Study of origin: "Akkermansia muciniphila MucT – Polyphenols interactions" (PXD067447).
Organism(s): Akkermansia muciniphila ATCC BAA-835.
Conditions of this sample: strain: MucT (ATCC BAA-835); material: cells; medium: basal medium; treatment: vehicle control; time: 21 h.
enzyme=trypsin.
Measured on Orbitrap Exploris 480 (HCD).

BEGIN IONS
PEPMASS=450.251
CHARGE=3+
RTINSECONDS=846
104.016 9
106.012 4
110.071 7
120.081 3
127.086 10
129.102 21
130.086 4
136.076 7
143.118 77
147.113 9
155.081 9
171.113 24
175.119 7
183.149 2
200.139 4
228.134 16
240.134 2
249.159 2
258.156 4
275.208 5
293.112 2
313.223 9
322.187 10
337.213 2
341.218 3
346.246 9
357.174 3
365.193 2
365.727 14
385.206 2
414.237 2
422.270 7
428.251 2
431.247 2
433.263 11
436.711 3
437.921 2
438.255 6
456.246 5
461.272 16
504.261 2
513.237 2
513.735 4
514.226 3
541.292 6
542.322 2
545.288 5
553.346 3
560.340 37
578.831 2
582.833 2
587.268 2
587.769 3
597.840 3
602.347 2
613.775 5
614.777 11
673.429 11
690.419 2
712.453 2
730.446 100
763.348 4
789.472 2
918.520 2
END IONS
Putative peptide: GPIYEVHHGIVK, fairly confident
Mods: none
Elemental formula: C63H97N17O16
Explained intensity: 15%
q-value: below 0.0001
Organism: Akkermansia muciniphila
Neutral mass: 1347.731 Da
Residues the ladder does not order: G1-P2, V6-H7, H8-V11
Ion assignments:
immonium H: 110.071
a2: 127.086
y1-H2O: 129.102
y1-NH3: 130.086
immonium Y: 136.076
y1: 147.113
b2: 155.081
y9^2: 541.292
y5: 553.346
y10^2: 597.840
y7: 789.472
y8: 918.520